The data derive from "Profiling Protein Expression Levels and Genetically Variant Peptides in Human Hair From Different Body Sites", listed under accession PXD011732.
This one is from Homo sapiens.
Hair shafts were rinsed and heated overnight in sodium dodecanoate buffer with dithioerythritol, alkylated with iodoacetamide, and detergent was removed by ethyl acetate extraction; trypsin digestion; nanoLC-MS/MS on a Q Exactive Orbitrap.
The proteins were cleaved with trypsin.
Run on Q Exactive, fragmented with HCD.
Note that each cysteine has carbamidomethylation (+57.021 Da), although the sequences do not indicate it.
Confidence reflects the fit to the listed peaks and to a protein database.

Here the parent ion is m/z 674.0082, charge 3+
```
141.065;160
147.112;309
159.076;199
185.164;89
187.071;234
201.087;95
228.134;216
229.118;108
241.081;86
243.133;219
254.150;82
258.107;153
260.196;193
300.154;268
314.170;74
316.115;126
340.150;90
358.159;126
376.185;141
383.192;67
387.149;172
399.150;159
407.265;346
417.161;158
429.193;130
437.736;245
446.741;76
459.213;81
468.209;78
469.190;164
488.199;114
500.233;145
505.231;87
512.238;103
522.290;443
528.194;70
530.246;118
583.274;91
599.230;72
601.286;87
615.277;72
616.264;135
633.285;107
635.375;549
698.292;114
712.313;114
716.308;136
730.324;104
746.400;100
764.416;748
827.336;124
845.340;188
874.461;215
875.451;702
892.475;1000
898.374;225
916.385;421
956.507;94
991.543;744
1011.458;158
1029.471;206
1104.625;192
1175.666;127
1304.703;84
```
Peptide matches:
1. ADLETN(deam)AEALVQEIDFLK 0.95
Formula: C89H142N20O33
Calculated monoisotopic mass: 2019.0048 Da
Precursor error: -1.0 ppm
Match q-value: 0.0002
Protein: Keratin, type II cuticular Hb2 (KRT82, Q9NSB4)
Position in protein: 237-254
Protein's organism: Homo sapiens
Stretches of unproven order: A1-D2, N6-A7
Ion assignments:
892.475,y7+
764.416,y6+
991.543,y8+
875.451,y7-NH3+
635.375,y5+
522.290,y4+
916.385,b9+
407.265,y3+
147.112,y1+
300.154,b3+
437.736,y7-H2O++
187.071,b2+
898.374,b9-H2O+
243.133,int(LE)
228.134,int(VQ)
874.461,y7-H2O+
1029.471,b10+
159.076,a2+
260.196,y2+
1104.625,y9+
387.149,int(N(deam)AEA)
1011.458,b10-H2O+
417.161,int(ETN(deam)A)
258.107,int(QE)
376.185,int(IDF)
716.308,b7+
429.193,b4+
1175.666,y10+
316.115,int(N(deam)AE)
358.159,int(DLE)
827.336,b8-H2O+
530.246,b5+
698.292,b7-H2O+
229.118,int(DL)
512.238,b5-H2O+
746.400,y6-H2O+
201.087,int(AE)
340.150,int(DLE-H2O)
505.231,int(EIDF)
1304.703,y11+
446.741,y7++
314.170,int(EAL)